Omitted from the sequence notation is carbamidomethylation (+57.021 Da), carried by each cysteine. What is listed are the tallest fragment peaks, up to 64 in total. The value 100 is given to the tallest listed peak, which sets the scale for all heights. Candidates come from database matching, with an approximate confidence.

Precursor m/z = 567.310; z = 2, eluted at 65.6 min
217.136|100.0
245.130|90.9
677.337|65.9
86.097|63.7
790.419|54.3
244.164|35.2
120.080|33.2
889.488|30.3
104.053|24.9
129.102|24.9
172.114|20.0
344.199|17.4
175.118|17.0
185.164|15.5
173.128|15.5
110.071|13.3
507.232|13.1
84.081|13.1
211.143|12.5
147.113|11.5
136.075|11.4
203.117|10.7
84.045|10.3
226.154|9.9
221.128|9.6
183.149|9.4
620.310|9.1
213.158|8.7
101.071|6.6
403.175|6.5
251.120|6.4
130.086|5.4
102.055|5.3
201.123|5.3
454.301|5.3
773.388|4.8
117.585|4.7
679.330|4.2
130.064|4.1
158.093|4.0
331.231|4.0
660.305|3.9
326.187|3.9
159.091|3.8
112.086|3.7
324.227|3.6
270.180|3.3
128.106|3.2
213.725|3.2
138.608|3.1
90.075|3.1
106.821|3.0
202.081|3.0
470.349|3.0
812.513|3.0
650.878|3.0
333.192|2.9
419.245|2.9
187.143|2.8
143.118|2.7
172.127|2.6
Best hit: MLVLGLSNMR
Est. probability: 99%
Calculated monoisotopic mass: 1132.6097 Da | Bond coverage: 6 of 9 | Measured neutral mass: 1132.605 Da | Order not fixed by the main ion series: M1-L2, S7-M9
Fragment annotation:
* 86.097 = Imm-L/I
* 104.053 = Imm-M
* 112.086 = Imm-R-NH3
* 158.093 = y1-NH3
* 173.128 = int(LS-CO)
* 175.118 = y1
* 185.164 = int(LV-CO)
* 201.123 = int(LS)
* 202.081 = int(SN)
* 213.158 = int(LV)
* 217.136 = a2
* 245.130 = b2
* 270.180 = int(VLG)
* 326.187 = b3-H2O
* 344.199 = b3
* 403.175 = y3-NH3
* 507.232 = y4
* 620.310 = y5
* 660.305 = y6-NH3
* 677.337 = y6
* 773.388 = y7-NH3
* 790.419 = y7
* 889.488 = y8

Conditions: Source organism: Nitrospira moscoviensis. Experimental condition: run type: fraction series; strain: M-1; genome: NZ_CP011801.1; material: cells; medium: NOB mineral salts medium with nitrite; setting: membrane bioreactor, steady state; extract: soluble protein fraction, high pH reversed-phase fractionated; fraction: high pH fraction 8. Digestion: trypsin. Measurements were performed with Q Exactive as the instrument.